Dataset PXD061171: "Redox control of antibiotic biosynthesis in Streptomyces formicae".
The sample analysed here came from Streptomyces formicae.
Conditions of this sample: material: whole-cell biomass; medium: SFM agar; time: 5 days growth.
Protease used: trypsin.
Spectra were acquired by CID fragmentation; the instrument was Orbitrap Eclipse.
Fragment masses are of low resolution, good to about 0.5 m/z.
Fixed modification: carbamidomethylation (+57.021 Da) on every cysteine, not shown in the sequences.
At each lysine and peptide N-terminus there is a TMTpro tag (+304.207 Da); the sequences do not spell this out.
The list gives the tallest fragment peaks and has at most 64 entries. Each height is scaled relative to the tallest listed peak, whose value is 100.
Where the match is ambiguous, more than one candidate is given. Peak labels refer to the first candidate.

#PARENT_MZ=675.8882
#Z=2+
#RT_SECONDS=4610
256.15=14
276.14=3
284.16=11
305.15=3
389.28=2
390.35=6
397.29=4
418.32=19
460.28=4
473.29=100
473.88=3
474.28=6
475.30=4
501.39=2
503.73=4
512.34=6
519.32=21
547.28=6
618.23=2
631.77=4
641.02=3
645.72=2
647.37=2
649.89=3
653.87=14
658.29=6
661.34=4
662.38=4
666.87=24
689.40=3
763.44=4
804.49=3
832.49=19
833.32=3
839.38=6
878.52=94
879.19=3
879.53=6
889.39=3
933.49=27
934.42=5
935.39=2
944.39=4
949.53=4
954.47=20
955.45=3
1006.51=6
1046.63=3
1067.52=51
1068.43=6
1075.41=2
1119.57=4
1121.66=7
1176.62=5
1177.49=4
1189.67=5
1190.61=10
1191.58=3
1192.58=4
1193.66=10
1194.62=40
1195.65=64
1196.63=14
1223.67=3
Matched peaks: 473.29 (y5), 832.49 (y8), 933.49 (y9), 418.32 (b1), 519.32 (b2), 763.44 (b4), 878.52 (b5), 949.53 (b6), 1006.51 (b7), 1119.57 (b8), 1176.62 (b9), 501.39 (b2-H2O), 390.35 (a1), 666.87 (precursor-H2O(2+)), 833.32 (y8 M+1), 934.42 (y9 M+1), 1177.49 (b9 M+1)
Sequence: LTPFDAGLGR (0.99)
Formula: C55[13C]7H100N14[15N]2O17 | Calculated mass: 1349.7628 Da | Precursor mass error: -0.7 ppm